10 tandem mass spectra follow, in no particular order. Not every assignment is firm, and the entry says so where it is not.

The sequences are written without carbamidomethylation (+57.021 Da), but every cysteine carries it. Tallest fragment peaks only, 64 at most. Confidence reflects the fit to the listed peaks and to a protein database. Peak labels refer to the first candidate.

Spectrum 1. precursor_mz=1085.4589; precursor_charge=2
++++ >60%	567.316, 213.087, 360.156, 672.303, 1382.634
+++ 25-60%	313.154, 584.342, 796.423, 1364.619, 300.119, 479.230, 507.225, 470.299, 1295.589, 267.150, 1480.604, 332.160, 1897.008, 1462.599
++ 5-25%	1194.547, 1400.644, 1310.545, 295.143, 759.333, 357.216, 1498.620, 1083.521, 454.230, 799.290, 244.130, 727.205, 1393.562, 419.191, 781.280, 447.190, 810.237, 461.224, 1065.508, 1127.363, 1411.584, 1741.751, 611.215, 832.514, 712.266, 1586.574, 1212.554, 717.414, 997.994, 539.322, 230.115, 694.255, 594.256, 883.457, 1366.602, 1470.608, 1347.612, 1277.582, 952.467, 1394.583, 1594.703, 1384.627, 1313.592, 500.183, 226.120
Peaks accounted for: 313.154 is y2 +FF | 672.303 is y5 +PDF | 759.333 is y6 +S | 1586.574 is y13 | 244.130 is b2 +KD | 357.216 is b3 +I | 470.299 is b4 +L | 584.342 is b5 +N | 796.423 is b7 +PD | 883.457 is b8 +S | 1310.545 is b11 +S(ph)ME | 1411.584 is b12 +T | 1498.620 is b13 +S | 295.143 is y2-H2O | 226.120 is b2-H2O | 567.316 is b5-NH3 | 952.467 is b9-H3PO4 | 1083.521 is b10-H3PO4 | 1212.554 is b11-H3PO4 | 1313.592 is b12-H3PO4 | 1393.562 is b12-H2O | 1400.644 is b13-H3PO4 | 1480.604 is b13-H2O | 213.087 is internal PD | 300.119 is internal PDS | 360.156 is internal PDF | 447.190 is internal SPDF | 507.225 is internal PDFF | 727.205 is internal PDSS(ph)ME
Candidate sequences:
#1 KDILNPDSS(ph)METSPDFFF, 0.95
#2 KDILNPDS(ph)SMETSPDFFF, 0.05
The site of the modification is ambiguous.
Elemental formula: C94H137N20O35PS
Precursor error: +0.9 ppm
Protein match: Gamma-interferon-inducible protein 16 (IFI16, Q16666)
Location: 768-785

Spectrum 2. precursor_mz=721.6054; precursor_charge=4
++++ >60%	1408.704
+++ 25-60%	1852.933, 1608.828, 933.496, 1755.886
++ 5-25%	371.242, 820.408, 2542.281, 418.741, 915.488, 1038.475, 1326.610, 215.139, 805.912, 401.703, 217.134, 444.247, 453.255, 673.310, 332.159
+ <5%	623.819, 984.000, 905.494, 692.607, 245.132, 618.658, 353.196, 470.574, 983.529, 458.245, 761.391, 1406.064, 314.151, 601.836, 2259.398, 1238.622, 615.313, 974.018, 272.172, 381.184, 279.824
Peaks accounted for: 272.172 is y2 +PR | 371.242 is y3 +V | 418.741 is y7++ | 1408.704 is y12 | 761.391 is y13++ +L | 1608.828 is y14 +S | 1755.886 is y15 +F | 1852.933 is y16 +P | 983.529 is y17++ +L | 820.408 is b7-H3PO4 | 933.496 is b8-H3PO4 | 673.310 is b11-NH3++ | 215.139 is a2 | 314.151 is internal PFS-H2O | 332.159 is internal PFS
Candidate sequences:
#1 ELTNRHS(ph)LPFSLPSQMEPRPDVPR, 0.55
#2 ELT(ph)NRHSLPFSLPSQMEPRPDVPR, 0.30
#3 ELTNRHSLPFS(ph)LPSQMEPRPDVPR, 0.05
The site of the modification is ambiguous.
Protein match: E3 ubiquitin-protein ligase CBL (CBL, P22681)
Location: 613-636

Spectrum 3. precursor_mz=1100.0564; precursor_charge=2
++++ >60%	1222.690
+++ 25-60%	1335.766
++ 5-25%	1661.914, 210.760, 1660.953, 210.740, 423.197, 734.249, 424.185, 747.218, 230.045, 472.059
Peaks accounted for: 1222.690 is y11 | 1335.766 is y12 +L | 1660.953 is y15 +PDL | 734.249 is b6-NH3
Candidate sequences:
#1 QTQT(ph)PDLLPEALEAQVLPR, 0.50
#2 QT(ph)QTPDLLPEALEAQVLPR, 0.10
The site of the modification is ambiguous.

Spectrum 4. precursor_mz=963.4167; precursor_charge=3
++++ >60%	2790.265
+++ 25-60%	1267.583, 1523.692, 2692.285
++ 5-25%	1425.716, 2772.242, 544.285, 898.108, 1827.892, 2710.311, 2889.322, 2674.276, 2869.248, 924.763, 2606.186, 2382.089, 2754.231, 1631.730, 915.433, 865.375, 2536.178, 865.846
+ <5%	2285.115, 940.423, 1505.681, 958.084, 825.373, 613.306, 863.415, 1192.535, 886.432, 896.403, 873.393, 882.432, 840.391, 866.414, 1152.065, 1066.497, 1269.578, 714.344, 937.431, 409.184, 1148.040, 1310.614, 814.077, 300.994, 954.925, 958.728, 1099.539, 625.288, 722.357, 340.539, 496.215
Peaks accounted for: 544.285 is y6 | 1523.692 is y16 | 409.184 is b4 | 496.215 is b5 +S | 940.423 is b9 | 613.306 is y7-H3PO4 | 1425.716 is y16-H3PO4 | 1505.681 is y16-H2O | 1148.040 is y23-H3PO4++ | 2382.089 is y24-H3PO4 | 2606.186 is y26-H3PO4 | 1267.583 is b12-H3PO4 | 865.375 is b16-H2O++
Candidate sequences:
#1 SPSHSSSNRPFT(ph)PPTSTGGSKS(ph)PGSAGR, 0.40
#2 SPSHSSSNRPFT(ph)PPTS(ph)TGGSKSPGSAGR, 0.25
#3 SPSHSSSNRPFT(ph)PPT(ph)STGGSKSPGSAGR, 0.05
The site of the modification is ambiguous.

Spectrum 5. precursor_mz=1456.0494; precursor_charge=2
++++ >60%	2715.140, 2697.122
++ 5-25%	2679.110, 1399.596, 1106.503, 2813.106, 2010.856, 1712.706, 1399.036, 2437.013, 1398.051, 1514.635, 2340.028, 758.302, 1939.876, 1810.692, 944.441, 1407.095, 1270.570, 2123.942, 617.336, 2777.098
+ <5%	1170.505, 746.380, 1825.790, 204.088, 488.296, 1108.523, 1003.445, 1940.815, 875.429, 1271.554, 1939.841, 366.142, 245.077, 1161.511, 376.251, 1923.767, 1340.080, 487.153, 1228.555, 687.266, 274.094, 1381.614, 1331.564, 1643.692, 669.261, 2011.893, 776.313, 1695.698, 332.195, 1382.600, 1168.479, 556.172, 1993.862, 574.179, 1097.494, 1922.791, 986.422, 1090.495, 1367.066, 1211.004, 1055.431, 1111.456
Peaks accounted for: 332.195 is y3 +NAK | 488.296 is y4 +R | 617.336 is y5 +E | 746.380 is y6 +E | 875.429 is y7 +E | 776.313 is b7 | 1003.445 is b9 +NL | 944.441 is y8-H3PO4 | 1270.570 is y10-H3PO4 | 1399.596 is y11-H3PO4 | 1514.635 is y12-H3PO4 | 1643.692 is y13-H3PO4 | 1810.692 is y14-H3PO4 | 1923.767 is y15-H3PO4 | 1111.456 is y18-H3PO4++ | 487.153 is b4-H2O | 574.179 is b5-H2O | 687.266 is b6-H2O | 758.302 is b7-H2O | 986.422 is b9-NH3
Candidate sequences:
#1 EMDESLANLS(ph)EDEYYS(ph)EEERNAK, 0.99
Elemental formula: C113H173N29O55P2S
Precursor error: +0.5 ppm
Protein match: Lysine-specific histone demethylase 1A (KDM1A, O60341)
Location: 122-144

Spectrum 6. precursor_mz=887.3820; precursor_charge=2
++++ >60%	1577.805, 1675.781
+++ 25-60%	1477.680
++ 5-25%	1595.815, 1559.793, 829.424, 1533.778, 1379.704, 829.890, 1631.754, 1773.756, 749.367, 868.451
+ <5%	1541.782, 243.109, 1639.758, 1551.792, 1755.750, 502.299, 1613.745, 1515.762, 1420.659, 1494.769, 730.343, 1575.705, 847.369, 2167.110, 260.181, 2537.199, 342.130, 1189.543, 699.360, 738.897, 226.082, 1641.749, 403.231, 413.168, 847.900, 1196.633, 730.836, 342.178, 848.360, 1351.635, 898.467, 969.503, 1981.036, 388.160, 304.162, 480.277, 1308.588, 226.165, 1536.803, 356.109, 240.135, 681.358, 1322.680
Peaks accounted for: 304.162 is y2 +ER | 403.231 is y3 +V | 502.299 is y4 +V | 1351.635 is y11 | 898.467 is y8-H3PO4 | 969.503 is y9-H3PO4 | 1420.659 is y12-H2O | 1477.680 is y13-H2O | 699.360 is y13-H3PO4++ | 1494.769 is y14-H3PO4 | 1575.705 is y14-NH3 | 1773.756 is precursor
Candidate sequences:
#1 T(ph)PGSRQAS(ph)PTEVVER, 0.65
#2 T(ph)PGSRQASPT(ph)EVVER, 0.20
The site of the modification is ambiguous.
Protein match: Pumilio homolog 2 (PUM2, Q8TB72)
Location: 175-189

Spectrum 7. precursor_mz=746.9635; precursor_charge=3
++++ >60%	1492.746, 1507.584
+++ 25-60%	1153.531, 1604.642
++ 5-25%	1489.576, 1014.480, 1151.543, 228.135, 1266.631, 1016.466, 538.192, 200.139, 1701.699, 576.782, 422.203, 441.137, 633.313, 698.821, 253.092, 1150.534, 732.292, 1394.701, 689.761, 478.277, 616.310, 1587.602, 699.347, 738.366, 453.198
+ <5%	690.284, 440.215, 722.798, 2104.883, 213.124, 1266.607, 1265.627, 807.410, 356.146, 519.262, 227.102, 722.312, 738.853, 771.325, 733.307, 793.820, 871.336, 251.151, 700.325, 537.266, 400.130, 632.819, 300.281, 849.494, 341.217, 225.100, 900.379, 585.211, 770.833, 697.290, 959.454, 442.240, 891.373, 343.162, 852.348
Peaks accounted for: 441.137 is y4 | 538.192 is y5 +P | 732.292 is y7 +PP | 253.092 is b2 +DH | 400.130 is b3 +M(ox) | 585.211 is b5 +NA | 871.336 is b8 +SAQ | 1507.584 is b14 | 1604.642 is b15 +P | 1701.699 is b16 +P | 343.162 is y4-H3PO4 | 440.215 is y5-H3PO4 | 537.266 is y6-H3PO4 | 1489.576 is b14-H2O | 1587.602 is b15-NH3 | 793.820 is b15-H2O++ | 891.373 is b17-NH3++ | 225.100 is a2 | 356.146 is internal PEE | 453.198 is internal PEEP
Candidate sequences:
#1 DHM(ox)NASAQGHSPEEPPPPSS(ph)A, 0.45
#2 DHM(ox)NASAQGHSPEEPPPPS(ph)SA, 0.45
The site of the modification is ambiguous.
Protein match: BLOC-1-related complex subunit 8 (BORCS8, Q96FH0)
Location: 99-119

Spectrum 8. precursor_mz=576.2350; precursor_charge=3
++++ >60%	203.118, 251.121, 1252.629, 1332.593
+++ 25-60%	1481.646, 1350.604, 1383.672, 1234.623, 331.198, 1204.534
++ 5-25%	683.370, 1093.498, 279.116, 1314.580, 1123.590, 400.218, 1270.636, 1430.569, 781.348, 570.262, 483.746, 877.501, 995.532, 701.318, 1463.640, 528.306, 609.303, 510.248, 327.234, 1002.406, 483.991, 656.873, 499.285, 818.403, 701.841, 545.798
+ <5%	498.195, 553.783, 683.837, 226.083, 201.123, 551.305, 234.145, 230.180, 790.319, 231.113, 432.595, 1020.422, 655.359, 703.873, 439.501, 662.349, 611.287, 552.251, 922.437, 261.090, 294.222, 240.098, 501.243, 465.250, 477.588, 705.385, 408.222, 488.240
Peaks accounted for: 234.145 is y2 +SK | 331.198 is y3 +P | 498.195 is y4 +S(ph) | 781.348 is y7 +PSV | 790.319 is y13++ | 279.116 is b2 +FM | 400.218 is y4-H3PO4 | 499.285 is y5-H3PO4 | 683.370 is y7-H3PO4 | 1093.498 is y10-H3PO4 | 611.287 is y11-H3PO4++ | 1350.604 is y12-H3PO4 | 1430.569 is y12-H2O | 1481.646 is y13-H3PO4 | 251.121 is a2 | 501.243 is internal EQSR
Candidate sequences:
#1 FMEQSRS(ph)PSVS(ph)PSK, 0.80
#2 FMEQS(ph)RSPSVS(ph)PSK, 0.15
The site of the modification is ambiguous.
Protein match: Syndetin (VPS50, Q96JG6)
Location: 488-501

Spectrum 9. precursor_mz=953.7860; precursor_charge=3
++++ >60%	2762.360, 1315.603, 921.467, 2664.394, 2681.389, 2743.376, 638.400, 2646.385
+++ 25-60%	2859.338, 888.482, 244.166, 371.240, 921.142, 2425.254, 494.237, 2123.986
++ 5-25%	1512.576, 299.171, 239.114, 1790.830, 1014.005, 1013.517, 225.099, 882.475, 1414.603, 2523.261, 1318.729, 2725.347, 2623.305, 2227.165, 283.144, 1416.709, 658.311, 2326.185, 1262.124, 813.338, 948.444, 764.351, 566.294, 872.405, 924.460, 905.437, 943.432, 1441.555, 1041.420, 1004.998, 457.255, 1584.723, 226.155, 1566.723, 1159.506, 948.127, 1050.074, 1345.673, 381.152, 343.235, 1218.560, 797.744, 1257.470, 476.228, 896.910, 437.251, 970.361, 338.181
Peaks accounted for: 371.240 is y3 +PVR | 638.400 is y6 +PGI | 1416.709 is y12 | 239.114 is b2 +HT | 338.181 is b3 +V | 437.251 is b4 +V | 566.294 is b5 +E | 1318.729 is y12-H3PO4 | 2523.261 is y22-H3PO4 | 1345.673 is b12-H3PO4 | 2123.986 is b18-H3PO4 | 2859.338 is precursor
Candidate sequences:
#1 HTVVEHLVSHHS(ph)PQRTES(ph)PGIPVR, 0.45
#2 HTVVEHLVS(ph)HHSPQRTES(ph)PGIPVR, 0.35
#3 HTVVEHLVSHHS(ph)PQRT(ph)ESPGIPVR, 0.05
The site of the modification is ambiguous.
Protein match: Zinc finger protein 362 (ZNF362, Q5T0B9)
Location: 393-416

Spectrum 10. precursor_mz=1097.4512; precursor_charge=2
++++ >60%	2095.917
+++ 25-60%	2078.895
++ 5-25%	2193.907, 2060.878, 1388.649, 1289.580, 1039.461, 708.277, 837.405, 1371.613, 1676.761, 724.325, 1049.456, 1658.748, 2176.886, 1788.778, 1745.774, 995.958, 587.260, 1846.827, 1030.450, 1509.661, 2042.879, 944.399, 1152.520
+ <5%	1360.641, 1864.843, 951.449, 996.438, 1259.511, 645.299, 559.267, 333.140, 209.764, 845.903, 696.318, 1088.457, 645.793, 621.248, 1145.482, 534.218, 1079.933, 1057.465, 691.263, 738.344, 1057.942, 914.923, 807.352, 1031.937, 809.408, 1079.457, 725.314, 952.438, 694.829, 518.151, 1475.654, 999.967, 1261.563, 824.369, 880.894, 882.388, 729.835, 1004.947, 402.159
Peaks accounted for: 518.151 is y5 | 587.260 is b5 | 724.325 is b6 +H | 837.405 is b7 +I | 951.449 is b8 +N | 1152.520 is b10 +SN | 1289.580 is b11 +H | 645.299 is b11++ | 1388.649 is b12 +V | 694.829 is b12++ | 738.344 is b13++ +S | 1676.761 is b15 +SN | 1864.843 is b17 +ST | 333.140 is y4-H3PO4 | 534.218 is y6-H3PO4 | 621.248 is y7-H3PO4 | 708.277 is y8-H3PO4 | 807.352 is y9-H3PO4 | 944.399 is y10-H3PO4 | 1145.482 is y12-H3PO4 | 1509.661 is y15-H3PO4 | 880.894 is y17-H3PO4++ | 1371.613 is b12-NH3 | 729.835 is b13-NH3++ | 1658.748 is b15-H2O | 1745.774 is b16-H2O | 1846.827 is b17-H2O | 952.438 is b18-H2O++ | 559.267 is a5 | 809.408 is a7 | 1088.457 is precursor-H2O++ | 2193.907 is precursor
Candidate sequences:
#1 TSFNHHINSNHVSSNSTGS(ph)S, 0.55
#2 TSFNHHINSNHVSSNSTGSS(ph), 0.25
#3 TSFNHHINSNHVSSNST(ph)GSS, 0.15
#4 TSFNHHINSNHVSSNS(ph)TGSS, 0.05
The site of the modification is ambiguous.
Protein match: G protein-coupled receptor kinase 5 (GRK5, P34947)
Location: 571-590

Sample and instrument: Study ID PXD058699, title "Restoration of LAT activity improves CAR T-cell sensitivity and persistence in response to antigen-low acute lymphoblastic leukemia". Sample organism: Homo sapiens. Digested with trypsin. What were the spectra measured on? Q Exactive HF-X. Peaks come from MaxQuant's processed lists, in which most multiply charged fragments are given as 1+.